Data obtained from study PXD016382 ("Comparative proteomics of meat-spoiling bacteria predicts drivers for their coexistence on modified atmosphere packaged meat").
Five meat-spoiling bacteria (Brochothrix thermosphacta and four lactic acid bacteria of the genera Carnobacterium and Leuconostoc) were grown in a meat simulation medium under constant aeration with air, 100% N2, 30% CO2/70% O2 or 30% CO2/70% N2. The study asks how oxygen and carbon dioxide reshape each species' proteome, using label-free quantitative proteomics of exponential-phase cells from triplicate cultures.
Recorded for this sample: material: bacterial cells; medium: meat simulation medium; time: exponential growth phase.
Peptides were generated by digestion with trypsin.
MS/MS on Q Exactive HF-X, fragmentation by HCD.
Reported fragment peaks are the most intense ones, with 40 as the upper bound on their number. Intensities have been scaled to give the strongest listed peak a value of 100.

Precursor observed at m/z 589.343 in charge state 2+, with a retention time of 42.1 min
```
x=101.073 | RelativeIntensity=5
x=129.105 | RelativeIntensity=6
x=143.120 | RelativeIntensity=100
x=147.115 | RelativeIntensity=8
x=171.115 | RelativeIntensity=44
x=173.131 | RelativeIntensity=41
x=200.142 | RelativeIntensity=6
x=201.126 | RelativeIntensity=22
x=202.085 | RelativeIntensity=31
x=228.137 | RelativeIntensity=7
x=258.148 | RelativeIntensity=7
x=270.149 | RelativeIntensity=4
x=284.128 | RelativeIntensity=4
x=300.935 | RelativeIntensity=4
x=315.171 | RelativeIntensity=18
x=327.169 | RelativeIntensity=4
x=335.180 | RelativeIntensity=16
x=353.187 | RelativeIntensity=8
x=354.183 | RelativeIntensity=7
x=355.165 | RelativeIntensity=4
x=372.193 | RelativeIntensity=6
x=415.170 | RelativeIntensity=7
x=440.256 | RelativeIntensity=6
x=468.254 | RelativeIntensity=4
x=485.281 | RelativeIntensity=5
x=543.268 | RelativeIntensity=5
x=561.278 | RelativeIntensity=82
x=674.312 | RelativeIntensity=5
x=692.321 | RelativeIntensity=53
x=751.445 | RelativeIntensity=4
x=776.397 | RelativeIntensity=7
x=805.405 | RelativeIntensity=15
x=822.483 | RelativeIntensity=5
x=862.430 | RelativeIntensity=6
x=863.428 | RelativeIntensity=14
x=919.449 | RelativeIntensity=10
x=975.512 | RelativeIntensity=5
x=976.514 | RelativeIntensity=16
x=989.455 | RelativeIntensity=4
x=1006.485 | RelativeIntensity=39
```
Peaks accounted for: y(1)+ = 147.115 | b(2)+ = 228.137 | a(2)+ = 200.142 | y(7)+ = 822.483 | y(6)+ = 751.445
Suggested sequence: LNQATNYLIK 0.90
Elemental formula: C53H88N14O16; Matched intensity: 5%; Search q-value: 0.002; Observed mass: 1176.671 Da